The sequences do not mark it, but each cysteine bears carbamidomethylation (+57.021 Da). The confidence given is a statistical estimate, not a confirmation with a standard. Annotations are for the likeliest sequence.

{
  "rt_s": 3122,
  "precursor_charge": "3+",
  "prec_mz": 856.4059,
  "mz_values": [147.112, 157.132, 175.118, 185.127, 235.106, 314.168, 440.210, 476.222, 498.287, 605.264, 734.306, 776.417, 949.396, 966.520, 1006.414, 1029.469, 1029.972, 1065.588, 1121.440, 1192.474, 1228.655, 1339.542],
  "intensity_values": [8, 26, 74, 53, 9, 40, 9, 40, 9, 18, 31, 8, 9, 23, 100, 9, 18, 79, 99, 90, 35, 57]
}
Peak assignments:
- y1 +R, 175.12
- y3 +WD, 476.22
- y4 +E, 605.26
- y5 +E, 734.31
- y7 +SQ, 949.40
- y8 +G, 1006.41
- y9 +D, 1121.44
- y10 +A, 1192.47
- y11 +F, 1339.54
- b2 +IA, 185.13
- b3 +E, 314.17
- b5 +LA, 498.29
- b9, 966.52
- b10 +V, 1065.59
- b11 +Y, 1228.66
- a2, 157.13
- int(PENV), 440.21
Rank 1: IAELAKPENVYFADGSQEEWDR (0.99)
Mods: none
Formula: C114H167N29O39
Calculated monoisotopic mass: 2566.1976 Da
Share of listed intensity explained: 94%
Neutral mass: 2566.196 Da
Order not shown by the fragments: I1-A2, L4-A5, K6-N9, S16-Q17, W20-D21

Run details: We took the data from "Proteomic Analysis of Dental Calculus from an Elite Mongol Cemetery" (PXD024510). Experimental condition: organism: Homo sapiens; material: dental calculus (archaeological); extract: SP3 protein extraction, trypsin digest. Digestion was done with trypsin. MS/MS acquired on Q Exactive.